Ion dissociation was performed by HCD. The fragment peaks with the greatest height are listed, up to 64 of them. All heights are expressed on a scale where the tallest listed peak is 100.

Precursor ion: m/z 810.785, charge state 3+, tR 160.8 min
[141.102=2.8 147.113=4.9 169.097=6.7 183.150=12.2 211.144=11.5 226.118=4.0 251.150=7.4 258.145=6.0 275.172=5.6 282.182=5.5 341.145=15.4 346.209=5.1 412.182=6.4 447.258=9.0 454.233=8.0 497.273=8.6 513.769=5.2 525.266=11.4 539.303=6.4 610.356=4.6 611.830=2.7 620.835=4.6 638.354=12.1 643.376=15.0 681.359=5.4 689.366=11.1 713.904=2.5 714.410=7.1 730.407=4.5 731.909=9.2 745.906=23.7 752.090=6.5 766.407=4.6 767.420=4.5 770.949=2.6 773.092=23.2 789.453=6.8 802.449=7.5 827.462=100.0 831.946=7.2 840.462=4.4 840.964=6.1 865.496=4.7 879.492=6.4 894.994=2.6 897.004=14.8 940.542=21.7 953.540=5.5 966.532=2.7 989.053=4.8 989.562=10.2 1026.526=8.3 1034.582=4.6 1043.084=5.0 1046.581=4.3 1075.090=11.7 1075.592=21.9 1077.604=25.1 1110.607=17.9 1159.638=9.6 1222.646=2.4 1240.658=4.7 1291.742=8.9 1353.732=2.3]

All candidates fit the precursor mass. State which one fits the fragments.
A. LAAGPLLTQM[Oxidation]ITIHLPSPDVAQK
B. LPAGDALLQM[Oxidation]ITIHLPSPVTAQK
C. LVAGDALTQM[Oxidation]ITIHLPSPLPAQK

LPAGDALLQM[Oxidation]ITIHLPSPVTAQK, candidate B. Matching b and y ions: 4 for A, 30 for B and 4 for C.

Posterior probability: 0.98
Peak assignments: internal-PA-CO 141.10 | y_1 147.11 | internal-PA 169.10 | a_2 183.15 | b_2 211.14 | internal-PAG 226.12 | internal-IH 251.15 | y_2-NH3 258.15 | y_2 275.17 | b_3 282.18 | internal-PAGD 341.15 | y_3 346.21 | internal-PAGDA 412.18 | y_4 447.26 | b_5 454.23 | a_6 497.27 | b_6 525.27 | y_10++ 539.30 | a_7 610.36 | b_7 638.35 | y_6 643.38 | y_7 730.41 | b_14++ 745.91 | y_14-H2O++ 767.42 | y_22+++ 773.09 | p-CH4SO+++ 789.45 | b_15++ 802.45 | y_8 827.46 | y_15-NH3++ 831.95 | y_15++ 840.46 | y_15++ isotope 840.96 | b_9 879.49 | y_16++ 897.00 | y_9 940.54 | y_17++ 953.54 | y_18++ 989.05 | y_18++ isotope 989.56 | b_10 1026.53 | b_20++ 1043.08 | y_19++ 1046.58 | y_20++ 1075.09 | y_20++ isotope 1075.59 | y_10 1077.60 | y_21++ 1110.61 | b_12-H2O 1222.65 | b_12 1240.66 | y_12 1291.74 | b_13 1353.73